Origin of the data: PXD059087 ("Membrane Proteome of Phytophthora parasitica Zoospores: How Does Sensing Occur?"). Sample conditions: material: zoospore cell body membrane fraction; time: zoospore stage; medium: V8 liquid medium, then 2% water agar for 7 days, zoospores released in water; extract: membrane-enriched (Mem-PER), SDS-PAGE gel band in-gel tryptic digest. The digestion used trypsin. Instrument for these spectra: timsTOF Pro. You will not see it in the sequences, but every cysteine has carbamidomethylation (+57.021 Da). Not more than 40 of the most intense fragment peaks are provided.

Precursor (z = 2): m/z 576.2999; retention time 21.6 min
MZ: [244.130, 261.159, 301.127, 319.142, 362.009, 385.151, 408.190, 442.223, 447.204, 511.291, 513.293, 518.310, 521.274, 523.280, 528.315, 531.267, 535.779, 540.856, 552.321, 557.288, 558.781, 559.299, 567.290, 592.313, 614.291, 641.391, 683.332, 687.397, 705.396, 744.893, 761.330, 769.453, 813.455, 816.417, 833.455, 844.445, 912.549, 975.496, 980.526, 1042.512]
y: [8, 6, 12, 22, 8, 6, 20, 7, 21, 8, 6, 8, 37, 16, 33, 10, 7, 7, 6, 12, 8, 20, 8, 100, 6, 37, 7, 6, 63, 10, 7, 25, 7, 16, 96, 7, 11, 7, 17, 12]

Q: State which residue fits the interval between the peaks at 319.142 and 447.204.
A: Gap 128.062: glutamine (Q), residue mass 128.059.

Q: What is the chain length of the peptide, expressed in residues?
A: 10 amino acid residues.

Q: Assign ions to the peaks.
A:
261.159 → y2 +NK
408.190 → y3 +M(+15.99)
521.274 → y4 +L
592.313 → y5 +A
705.396 → y6 +I
833.455 → y7 +Q
980.526 → y8 +F
319.142 → b3 +GNF
447.204 → b4 +Q
244.130 → y2-NH3
528.315 → y5-CH4SO
769.453 → y7-CH4SO
816.417 → y7-NH3
301.127 → b3-H2O
614.291 → b6-NH3
567.290 → p-H2O 2+

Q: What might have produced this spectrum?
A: GNFQIALM(+15.99)NK [99%]

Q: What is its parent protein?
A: Cellulose synthase 2 (AM587_10014279, A0A0W8DD41), residues 772 to 781 (not unique: other genes encoding it, 1).